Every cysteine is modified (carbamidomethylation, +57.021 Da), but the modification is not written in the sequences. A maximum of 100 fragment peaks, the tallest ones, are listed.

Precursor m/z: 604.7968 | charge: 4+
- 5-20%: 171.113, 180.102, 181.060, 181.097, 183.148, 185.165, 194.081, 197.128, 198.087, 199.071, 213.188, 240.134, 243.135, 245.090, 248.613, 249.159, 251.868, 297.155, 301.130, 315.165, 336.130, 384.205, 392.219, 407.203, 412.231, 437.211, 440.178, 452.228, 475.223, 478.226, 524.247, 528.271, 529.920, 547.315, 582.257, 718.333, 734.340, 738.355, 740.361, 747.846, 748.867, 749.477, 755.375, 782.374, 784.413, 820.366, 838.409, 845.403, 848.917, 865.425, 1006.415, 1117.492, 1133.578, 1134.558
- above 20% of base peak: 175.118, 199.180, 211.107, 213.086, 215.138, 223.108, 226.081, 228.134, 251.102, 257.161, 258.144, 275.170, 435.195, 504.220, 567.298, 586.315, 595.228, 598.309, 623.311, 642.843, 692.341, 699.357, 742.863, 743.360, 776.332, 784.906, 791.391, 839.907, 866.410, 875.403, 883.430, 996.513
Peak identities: [(275.170, "y2"), (412.231, "y3"), (755.375, "y6"), (883.430, "y7"), (996.513, "y8"), (1133.578, "y9"), (567.298, "y9^2+"), (692.341, "y11^2+"), (742.863, "y12^2+"), (791.391, "y13^2+"), (228.134, "b2"), (315.165, "b3"), (478.226, "b4"), (257.161, "y2-H2O"), (258.144, "y2-NH3"), (738.355, "y6-NH3"), (865.425, "y7-H2O"), (866.410, "y7-NH3"), (734.340, "y12-NH3^2+"), (782.374, "y13-H2O^2+"), (839.907, "y14-NH3^2+"), (211.107, "b2-NH3"), (297.155, "b3-H2O"), (743.360, "y12^2+ isotope")]
Putative peptide: VQSYLENPTSYHLQQSQHQK selected as M+1 (90%)
Modified residues: none
Cleavages seen: 12 of 19
Source protein: Transcription factor EB (TFEB, P19484)
Protein positions: 72-91
Taxon: Homo sapiens

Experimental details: Species of origin: Homo sapiens. Digestion was done with trypsin. The peptide ions were fragmented by HCD.